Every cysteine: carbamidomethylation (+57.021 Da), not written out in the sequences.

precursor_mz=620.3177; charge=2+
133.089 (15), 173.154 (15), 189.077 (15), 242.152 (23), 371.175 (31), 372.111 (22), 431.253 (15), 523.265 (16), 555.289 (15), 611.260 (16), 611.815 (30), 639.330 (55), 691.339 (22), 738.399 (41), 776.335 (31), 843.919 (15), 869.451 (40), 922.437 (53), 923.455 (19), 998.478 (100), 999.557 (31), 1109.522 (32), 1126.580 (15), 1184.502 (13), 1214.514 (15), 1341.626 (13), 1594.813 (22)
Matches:
* IQEMVSLYEK: 0.99
Formula: C55H90N12O18S
Theoretical neutral mass: 1238.6217 Da
Precursor error: -0.7 ppm
Backbone bonds with an ion: 5 of 9
Measured neutral mass: 1238.621 Da
Ion assignments: 242.152 b2 | 611.815 precursor-NH3^2 | 639.330 y5 | 738.399 y6 | 869.451 y7 | 998.478 y8 | 1109.522 y9-NH3 | 1126.580 y9

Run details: This one is from Opisthorchis viverrini. Sample conditions: material: 120k extracellular vesicles from adult worm excretory/secretory products; medium: RPMI 1640 with 1% glucose; extract: intravesicular cargo proteins (sonication release); fraction: gel slice 4. The protease here was trypsin. Run on TripleTOF 6600.